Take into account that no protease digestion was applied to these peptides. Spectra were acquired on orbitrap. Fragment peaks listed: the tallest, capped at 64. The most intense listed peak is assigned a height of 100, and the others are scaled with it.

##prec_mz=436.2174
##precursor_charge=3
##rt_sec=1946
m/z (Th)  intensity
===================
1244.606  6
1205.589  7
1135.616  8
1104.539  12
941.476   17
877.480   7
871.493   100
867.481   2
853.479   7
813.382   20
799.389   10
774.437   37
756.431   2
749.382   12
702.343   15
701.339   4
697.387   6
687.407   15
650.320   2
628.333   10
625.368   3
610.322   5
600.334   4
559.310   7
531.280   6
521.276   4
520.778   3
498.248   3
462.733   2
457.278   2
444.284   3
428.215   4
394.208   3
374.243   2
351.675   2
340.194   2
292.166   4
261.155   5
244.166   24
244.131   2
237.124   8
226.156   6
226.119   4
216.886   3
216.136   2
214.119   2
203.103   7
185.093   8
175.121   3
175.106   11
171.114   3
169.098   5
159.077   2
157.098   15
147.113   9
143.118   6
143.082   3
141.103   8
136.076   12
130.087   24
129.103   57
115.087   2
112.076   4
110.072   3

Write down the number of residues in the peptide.
Residue count: 10.

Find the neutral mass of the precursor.
The expression (m/z − 1.00728) × 3 evaluates to 1305.630 Da.

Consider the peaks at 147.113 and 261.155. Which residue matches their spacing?
The residue mass of asparagine (N) is 114.043, which matches the gap of 114.042.

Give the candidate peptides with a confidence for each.
TTYKYEM[Oxidation]INK, probability 0.99

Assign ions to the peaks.
129.103 -> y1-H2O, 130.087 -> y1-NH3, 813.382 -> y6, 941.476 -> y7, 136.076 -> imm(Y), 1104.539 -> y8, 749.382 -> y6-CH4SO, 175.106 -> a2, 147.113 -> y1, 185.093 -> b2-H2O, 1205.589 -> y9, 203.103 -> b2, 877.480 -> y7-CH4SO, 261.155 -> y2, 521.276 -> y4, 244.131 -> y2-NH3, 457.278 -> y4-CH4SO, 650.320 -> y5, 462.733 -> y7-NH3^2, 374.243 -> y3

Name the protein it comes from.
Eukaryotic translation initiation factor 3 subunit L (EIF3L, Q9Y262), residues 353 to 362.

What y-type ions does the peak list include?
y1, y2, y3, y4, y5, y6, y7, y8 and y9.

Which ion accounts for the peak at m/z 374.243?
The peak at m/z 374.243 is assigned to y3, which represents the last 3 residues (INK), charge 1+.

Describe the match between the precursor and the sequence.
We calculate m/z 436.2164, so the error is +2.2 ppm.